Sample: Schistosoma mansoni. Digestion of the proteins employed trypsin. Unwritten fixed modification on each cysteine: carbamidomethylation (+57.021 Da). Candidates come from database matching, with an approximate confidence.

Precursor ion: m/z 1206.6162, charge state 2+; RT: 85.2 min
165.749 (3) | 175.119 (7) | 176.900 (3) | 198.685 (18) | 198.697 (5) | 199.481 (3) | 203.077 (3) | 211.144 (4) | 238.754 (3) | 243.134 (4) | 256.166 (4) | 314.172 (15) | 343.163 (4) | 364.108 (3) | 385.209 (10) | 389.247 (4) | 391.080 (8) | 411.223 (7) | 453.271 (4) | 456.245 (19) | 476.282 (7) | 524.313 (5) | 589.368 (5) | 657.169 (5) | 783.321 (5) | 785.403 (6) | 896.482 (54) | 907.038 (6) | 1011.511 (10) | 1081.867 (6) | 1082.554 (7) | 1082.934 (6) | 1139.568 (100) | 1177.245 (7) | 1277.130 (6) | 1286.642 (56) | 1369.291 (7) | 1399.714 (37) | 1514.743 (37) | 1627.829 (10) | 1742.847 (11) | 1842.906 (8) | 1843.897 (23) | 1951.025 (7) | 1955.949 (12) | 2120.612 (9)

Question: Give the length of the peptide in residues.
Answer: Residues: 23.

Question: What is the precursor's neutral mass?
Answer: From (m/z − 1.00728) × 2 we get 2411.218 Da.

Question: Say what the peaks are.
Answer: {"y1+": 175.119, "y3+": 389.247, "y4+": 476.282, "y5+": 589.368, "y8+": 896.482, "y9+": 1011.511, "y10+": 1082.554, "y11+": 1139.568, "y12+": 1286.642, "y13+": 1399.714, "y14+": 1514.743, "y15+": 1627.829, "y16+": 1742.847, "y17+": 1843.897, "b3+": 256.166, "b4+": 385.209, "b5+": 456.245, "b8+": 785.403, "internal LE": 243.134, "internal ALE": 314.172}

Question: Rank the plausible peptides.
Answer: {"AALEALTDLDLFGADGSYLSTIR": "99%"}